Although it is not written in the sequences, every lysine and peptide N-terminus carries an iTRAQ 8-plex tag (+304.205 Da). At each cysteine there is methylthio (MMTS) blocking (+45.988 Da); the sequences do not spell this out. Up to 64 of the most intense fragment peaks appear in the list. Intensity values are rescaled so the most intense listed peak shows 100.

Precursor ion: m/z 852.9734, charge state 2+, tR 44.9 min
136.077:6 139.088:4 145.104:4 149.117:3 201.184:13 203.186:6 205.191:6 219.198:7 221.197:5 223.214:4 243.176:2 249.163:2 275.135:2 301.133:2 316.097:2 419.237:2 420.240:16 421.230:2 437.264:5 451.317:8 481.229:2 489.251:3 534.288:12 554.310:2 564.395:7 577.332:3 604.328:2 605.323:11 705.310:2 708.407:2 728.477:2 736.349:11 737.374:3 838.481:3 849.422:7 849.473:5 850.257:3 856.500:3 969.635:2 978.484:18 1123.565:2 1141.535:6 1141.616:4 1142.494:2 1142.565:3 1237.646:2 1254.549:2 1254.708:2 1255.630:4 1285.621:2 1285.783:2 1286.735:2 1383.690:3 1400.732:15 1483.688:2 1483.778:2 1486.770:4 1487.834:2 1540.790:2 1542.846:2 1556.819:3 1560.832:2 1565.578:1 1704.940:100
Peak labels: 451.317: y1 | 564.395: y2 | 856.500: y4 | 420.240: b1 | 534.288: b2 | 605.323: b3 | 736.349: b4 | 978.484: b6 | 1141.535: b7 | 838.481: y4-H2O | 577.332: a3 | 1704.940: precursor | 136.077: immonium Y
Top hit: DNAMLEYLK (0.99)
Chemical formula: C62[13C]14H125N17[15N]2O22S | Calculated mass: 1703.9378 Da | Precursor mass error: -3.2 ppm | Explained intensity: 55% | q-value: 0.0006 | Organism: Homo sapiens | Stretches of unproven order: none

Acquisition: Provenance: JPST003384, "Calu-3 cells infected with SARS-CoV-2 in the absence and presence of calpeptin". Sample: Homo sapiens. The study examines how the proteome of the human lung adenocarcinoma cell line Calu-3 changes on SARS-CoV-2 infection. Infection was done with and without calpeptin, a cysteine protease inhibitor that acts on the viral protease Mpro and on host cathepsin L and calpain. Each sample was fractionated, apparently by cation exchange, and the fractions were analysed by LC-MS/MS. Experimental condition: strain: Calu-3; material: cells. Protease for the digest: trypsin. Mass spectrometer: TripleTOF 5600.